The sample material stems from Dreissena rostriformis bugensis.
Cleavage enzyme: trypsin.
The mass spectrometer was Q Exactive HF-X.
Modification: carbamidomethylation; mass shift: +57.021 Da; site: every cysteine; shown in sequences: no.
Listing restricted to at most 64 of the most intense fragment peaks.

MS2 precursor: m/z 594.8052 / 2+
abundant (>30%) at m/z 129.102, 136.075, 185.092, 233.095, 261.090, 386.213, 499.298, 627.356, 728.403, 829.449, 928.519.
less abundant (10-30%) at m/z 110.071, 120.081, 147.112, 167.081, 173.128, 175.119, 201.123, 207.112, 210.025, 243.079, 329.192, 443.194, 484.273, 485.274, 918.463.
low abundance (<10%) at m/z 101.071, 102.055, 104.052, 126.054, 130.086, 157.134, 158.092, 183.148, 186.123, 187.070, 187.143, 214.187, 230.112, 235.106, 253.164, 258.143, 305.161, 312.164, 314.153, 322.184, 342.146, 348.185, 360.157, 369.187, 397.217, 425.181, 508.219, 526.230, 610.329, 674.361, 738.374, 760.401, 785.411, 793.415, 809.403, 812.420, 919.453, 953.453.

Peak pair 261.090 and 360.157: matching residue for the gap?
A difference of 99.067 is observed; it matches valine (V), residue mass 99.068.

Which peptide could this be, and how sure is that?
EMVTTQLGPGR - 99%

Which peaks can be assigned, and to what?
Imm-Q (101.071), a1 (102.055), Imm-M (104.052), y1-NH3 (158.092), internal VT-CO (173.128), y1 (175.119), internal VT (201.123), internal TQ (230.112), a2 (233.095), b2-H2O (243.079), b2 (261.090), y3-NH3 (312.164), y3 (329.192), b3-H2O (342.146), b3 (360.157), y4-NH3 (369.187), y4 (386.213), b4-H2O (443.194), y5 (499.298), y6-NH3 (610.329), y6 (627.356), y7 (728.403), y8-NH3 (812.420), y8 (829.449), y9 (928.519)

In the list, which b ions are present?
b2 and b3.

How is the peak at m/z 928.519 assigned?
The peak at m/z 928.519 is the ion y9, which here means the last 9 residues (VTTQLGPGR), charge 1+.